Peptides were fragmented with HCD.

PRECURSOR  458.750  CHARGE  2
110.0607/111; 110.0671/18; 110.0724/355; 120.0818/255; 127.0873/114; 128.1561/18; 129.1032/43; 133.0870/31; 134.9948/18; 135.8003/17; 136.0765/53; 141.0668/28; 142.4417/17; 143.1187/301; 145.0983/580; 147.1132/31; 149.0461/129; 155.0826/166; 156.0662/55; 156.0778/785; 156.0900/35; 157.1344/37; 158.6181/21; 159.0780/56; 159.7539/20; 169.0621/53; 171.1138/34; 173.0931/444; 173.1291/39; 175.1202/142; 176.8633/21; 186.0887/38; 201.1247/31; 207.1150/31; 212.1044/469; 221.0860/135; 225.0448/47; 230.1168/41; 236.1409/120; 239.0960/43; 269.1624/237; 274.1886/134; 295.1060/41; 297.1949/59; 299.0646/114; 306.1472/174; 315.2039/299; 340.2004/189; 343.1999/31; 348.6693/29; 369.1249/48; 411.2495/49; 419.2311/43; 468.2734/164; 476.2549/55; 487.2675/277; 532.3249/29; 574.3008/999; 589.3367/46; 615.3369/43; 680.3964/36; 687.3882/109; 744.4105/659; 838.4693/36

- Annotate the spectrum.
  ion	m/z
y1	156.0778
y2	269.1624
y3	340.2004
y4	487.2675
y5	574.3008
y6	687.3882
y7	744.4105
b2	173.0931
b3	230.1168
b4	343.1999
b2-H2O	155.0826
b3-H2O	212.1044
a2	145.0983
a4	315.2039
int. TG-H2O	141.0668
int. GI-CO	143.1187
int. TG	159.0780
int. GI	171.1138
int. IS-CO	173.1291
int. IS	201.1247
int. SFA	306.1472
int. ISFA	419.2311
imm(H)	110.0724
imm(F)	120.0818

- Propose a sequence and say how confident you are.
  ATGISFAIH - confident, 99%